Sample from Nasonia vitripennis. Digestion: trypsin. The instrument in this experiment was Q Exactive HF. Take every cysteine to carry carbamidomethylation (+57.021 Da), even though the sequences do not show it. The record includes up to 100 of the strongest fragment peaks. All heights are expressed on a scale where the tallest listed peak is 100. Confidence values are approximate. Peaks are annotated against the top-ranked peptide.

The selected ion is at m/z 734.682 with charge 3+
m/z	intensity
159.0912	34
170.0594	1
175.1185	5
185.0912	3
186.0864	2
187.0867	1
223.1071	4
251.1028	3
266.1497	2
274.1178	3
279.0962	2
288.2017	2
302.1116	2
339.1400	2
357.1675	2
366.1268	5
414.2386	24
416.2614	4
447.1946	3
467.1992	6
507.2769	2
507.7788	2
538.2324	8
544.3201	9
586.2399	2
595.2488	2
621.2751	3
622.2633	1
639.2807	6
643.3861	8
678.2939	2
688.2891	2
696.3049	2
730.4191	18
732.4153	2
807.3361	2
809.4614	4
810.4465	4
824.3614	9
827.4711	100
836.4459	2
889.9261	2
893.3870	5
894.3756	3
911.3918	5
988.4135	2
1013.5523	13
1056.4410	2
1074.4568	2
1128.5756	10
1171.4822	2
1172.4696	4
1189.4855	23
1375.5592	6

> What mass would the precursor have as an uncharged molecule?
The value is 2201.024 Da, the product of (m/z − 1.00728) and 3.

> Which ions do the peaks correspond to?
159.0912,Imm-W
175.1185,y1
185.0912,internal-PS
186.0864,internal-GQ
223.1071,internal-SY-CO
251.1028,internal-SY
274.1178,internal-DW-CO
279.0962,internal-YD
288.2017,y2
302.1116,internal-DW
339.1400,b3
366.1268,internal-SYD
414.2386,y7^2
416.2614,y3
447.1946,b9-H2O^2
467.1992,b4
507.2769,y8^2
507.7788,y8^2 iso1
538.2324,b5
544.3201,y4
586.2399,b11-H2O^2
595.2488,b11^2
621.2751,b6-H2O
622.2633,b6-NH3
639.2807,b6
643.3861,y5
678.2939,b7-H2O
688.2891,b12^2
696.3049,b7
730.4191,y6
807.3361,b8-NH3
809.4614,y7-H2O
810.4465,y7-NH3
824.3614,b8
827.4711,y7
893.3870,b9-H2O
894.3756,b9-NH3
911.3918,b9
1013.5523,y8
1056.4410,b10-H2O
1074.4568,b10
1128.5756,y9
1171.4822,b11-H2O
1172.4696,b11-NH3
1189.4855,b11
1375.5592,b12

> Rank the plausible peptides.
NSHQATGQSYDWPSVQQIR
Reliability: 99%